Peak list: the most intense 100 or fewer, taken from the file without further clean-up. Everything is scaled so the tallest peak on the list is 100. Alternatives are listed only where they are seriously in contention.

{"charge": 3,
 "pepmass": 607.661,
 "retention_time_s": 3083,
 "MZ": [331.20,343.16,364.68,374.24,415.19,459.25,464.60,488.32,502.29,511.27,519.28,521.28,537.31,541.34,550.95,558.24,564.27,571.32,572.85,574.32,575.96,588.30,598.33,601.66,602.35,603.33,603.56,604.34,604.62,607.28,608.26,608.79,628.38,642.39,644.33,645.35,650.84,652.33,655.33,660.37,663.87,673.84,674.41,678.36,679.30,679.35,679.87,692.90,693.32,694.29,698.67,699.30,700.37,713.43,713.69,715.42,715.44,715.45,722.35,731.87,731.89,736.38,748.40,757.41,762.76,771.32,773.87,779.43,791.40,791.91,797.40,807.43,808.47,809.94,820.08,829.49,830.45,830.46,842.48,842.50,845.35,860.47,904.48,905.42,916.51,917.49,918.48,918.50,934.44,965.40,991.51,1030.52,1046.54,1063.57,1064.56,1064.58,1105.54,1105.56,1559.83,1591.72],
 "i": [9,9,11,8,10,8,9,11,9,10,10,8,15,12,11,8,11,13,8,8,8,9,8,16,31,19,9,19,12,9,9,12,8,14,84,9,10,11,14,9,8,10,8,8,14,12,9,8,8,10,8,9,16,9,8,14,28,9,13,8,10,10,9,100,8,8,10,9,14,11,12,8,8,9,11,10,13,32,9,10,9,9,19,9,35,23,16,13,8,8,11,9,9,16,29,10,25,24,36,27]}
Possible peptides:
#1 TKDGELLFSN[+0.9840]IDLNLK: 0.90
#2 TKDGELLFSNIDLNLK via the M+1 peak: 0.05
Modifications: deamidation on N10; Formula: C81H133N19O28; Monoisotopic mass: 1819.9567 Da; Intensity explained: 31%; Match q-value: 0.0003; Source protein: Probable ATP-binding protein YbiT (D1631_01175, A0A3M7LGC0); Taxon: Chryseobacterium nematophagum; Precursor neutral mass: 1819.961 Da
Fragment matches for the first candidate: 343.16 internal-DLN, 374.24 y3, 459.25 y8^2, 601.66 p-H2O^3, 602.35 y5, 644.33 b6, 715.44 y6, 757.41 b7, 830.46 y7, 860.47 y15^2, 904.48 b8, 917.49 y8, 918.50 y8+i, 991.51 b9, 1046.54 y9-H2O, 1064.56 y9

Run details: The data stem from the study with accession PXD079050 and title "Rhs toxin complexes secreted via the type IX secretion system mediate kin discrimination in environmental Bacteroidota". Sample species: Chryseobacterium nematophagum. Overnight culture supernatants were filtered and proteins precipitated with TCA, then digested with trypsin by FASP. Peptides were run by nanoLC on a C18 Aurora column coupled to a timsTOF HT in DDA-PASEF mode. Conditions of this sample: material: culture supernatant (secreted proteins); time: overnight culture; extract: TCA precipitation. The protease used was trypsin. Source instrument: timsTOF HT.